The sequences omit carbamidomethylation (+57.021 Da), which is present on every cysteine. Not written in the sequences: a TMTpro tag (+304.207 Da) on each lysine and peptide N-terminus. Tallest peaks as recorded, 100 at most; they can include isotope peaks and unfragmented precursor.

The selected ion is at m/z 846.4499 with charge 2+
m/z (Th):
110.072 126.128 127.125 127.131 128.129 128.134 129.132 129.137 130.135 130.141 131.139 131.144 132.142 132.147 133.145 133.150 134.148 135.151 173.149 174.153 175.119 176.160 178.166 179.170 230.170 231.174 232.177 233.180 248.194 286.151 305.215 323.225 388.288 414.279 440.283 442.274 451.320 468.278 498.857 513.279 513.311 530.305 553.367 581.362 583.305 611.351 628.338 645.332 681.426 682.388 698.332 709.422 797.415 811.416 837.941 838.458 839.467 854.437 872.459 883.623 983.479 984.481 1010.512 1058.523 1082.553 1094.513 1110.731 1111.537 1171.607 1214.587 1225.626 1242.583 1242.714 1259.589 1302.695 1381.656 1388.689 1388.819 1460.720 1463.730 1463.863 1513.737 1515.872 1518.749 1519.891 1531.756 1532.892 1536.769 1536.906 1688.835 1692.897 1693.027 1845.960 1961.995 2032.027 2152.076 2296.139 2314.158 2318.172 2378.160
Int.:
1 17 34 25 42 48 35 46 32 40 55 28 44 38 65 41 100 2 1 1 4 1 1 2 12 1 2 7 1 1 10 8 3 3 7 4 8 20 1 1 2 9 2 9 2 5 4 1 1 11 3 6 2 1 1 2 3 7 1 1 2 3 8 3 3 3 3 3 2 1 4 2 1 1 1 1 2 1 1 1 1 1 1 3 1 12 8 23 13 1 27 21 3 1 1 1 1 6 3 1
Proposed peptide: YIQEGDACK
Conf.: confident
Modified residues: only the fixed ones
Precursor mass error: +0.4 ppm
Matched intensity: 77%
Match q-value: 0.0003
Taxon: Python bivittatus
Neutral mass: 1690.885 Da
Identified fragments:
451.320 y1
611.351 y2
682.388 y3
797.415 y4
854.437 y5
983.479 y6
1111.537 y7
468.278 b1
581.362 b2
709.422 b3
838.458 b4
1010.512 b6
1094.513 y7-NH3
440.283 a1
553.367 a2
681.426 a3
837.941 p-NH3(2+)
305.215 tag ion
126.128 tag reporter
127.125 tag reporter
127.131 tag reporter
128.129 tag reporter
128.134 tag reporter
129.132 tag reporter
129.137 tag reporter
130.135 tag reporter
130.141 tag reporter
131.139 tag reporter
131.144 tag reporter
132.142 tag reporter
132.147 tag reporter
133.145 tag reporter
133.150 tag reporter
134.148 tag reporter
135.151 tag reporter

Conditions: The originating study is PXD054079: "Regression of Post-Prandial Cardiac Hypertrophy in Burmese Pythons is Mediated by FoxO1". Species of origin: Python bivittatus. Sample conditions: material: heart ventricle tissue; mixed: pooled feeding timepoints (TMT multiplex). Digested with trypsin. The instrument used was Q Exactive HF-X. Processing: isotope clusters collapsed and converted to charge 1; other peaks left as measured.